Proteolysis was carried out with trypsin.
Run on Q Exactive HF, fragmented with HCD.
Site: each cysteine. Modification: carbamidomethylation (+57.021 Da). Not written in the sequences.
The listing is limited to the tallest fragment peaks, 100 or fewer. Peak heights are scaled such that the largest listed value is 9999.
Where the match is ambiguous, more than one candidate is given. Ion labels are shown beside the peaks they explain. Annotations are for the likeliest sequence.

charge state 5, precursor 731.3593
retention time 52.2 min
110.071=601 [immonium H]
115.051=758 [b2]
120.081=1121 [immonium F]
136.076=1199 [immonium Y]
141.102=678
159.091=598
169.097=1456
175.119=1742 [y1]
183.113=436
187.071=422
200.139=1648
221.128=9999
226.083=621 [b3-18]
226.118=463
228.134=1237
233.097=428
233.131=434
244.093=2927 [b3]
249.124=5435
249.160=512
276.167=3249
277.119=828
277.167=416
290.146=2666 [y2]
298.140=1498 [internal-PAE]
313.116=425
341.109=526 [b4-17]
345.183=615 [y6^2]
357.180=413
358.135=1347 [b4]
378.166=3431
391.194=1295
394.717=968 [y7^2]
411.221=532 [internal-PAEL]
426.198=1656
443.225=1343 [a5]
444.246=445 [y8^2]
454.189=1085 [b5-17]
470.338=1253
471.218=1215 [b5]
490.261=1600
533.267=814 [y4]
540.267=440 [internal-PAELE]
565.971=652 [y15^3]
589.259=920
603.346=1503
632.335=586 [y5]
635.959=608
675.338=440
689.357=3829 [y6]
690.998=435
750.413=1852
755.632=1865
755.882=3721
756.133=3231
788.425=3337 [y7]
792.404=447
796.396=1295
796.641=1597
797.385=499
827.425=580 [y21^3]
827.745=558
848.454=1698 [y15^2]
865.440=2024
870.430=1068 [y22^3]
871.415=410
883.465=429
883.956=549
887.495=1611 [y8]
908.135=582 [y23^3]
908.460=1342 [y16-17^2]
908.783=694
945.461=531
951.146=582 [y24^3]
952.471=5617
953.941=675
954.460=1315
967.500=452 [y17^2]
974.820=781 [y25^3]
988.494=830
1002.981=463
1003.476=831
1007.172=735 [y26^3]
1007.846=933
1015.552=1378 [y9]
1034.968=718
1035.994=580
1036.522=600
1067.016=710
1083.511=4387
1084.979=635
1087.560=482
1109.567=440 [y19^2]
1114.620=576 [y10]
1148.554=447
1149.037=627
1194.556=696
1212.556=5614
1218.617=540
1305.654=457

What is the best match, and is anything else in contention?
GGENIYPAELEDFFHTHPQVQEVQVVGVKDDR
Confidence in the match: secure
Likely co-fragmented peptide: TFEMSDFIVDTR, charge 2, m/z 730.83; its peaks: b2 249.124, y2 276.167, b3 378.166, y3 391.194, y4 490.261, y5 603.346, y6 750.413, y7 865.440, y8 952.471, y9 1083.511, y10 1212.556